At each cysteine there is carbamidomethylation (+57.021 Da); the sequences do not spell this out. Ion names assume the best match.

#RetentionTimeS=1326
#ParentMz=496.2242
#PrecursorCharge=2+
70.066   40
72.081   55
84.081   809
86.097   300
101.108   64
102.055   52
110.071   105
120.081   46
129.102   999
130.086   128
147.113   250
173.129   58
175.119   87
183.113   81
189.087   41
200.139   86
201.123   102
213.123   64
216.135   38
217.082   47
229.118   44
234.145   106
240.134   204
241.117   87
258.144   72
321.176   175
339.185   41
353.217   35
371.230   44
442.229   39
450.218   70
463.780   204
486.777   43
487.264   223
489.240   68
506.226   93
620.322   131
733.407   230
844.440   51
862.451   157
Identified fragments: 147.113 y1 +K; 506.226 y4 +PM(+15.99)D; 229.118 b2 +ID; 129.102 y1-H2O; 130.086 y1-NH3; 442.229 y4-CH4SO; 201.123 a2; 70.066 imm(P); 84.081 imm(K-NH3); 86.097 imm(L/I); 101.108 imm(K)
Proposed peptides:
- IDDAAPM(+15.99)DK (strong, 90%)
PTMs: oxidation on M7
Chemical formula: C40H66N10O17S
Monoisotopic mass: 990.4328 Da
Matched intensity: 51%
Cleavages seen: 3 of 8
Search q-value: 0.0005
Protein's organism: Mus musculus
Order taken from the database: I1-D2, D3-A5, P6-D8

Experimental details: Source species: Mus musculus. Conditions of this sample: strain: C57BL/6; material: jejunum enterocytes. Digestion was done with trypsin. The fragmentation method was HCD.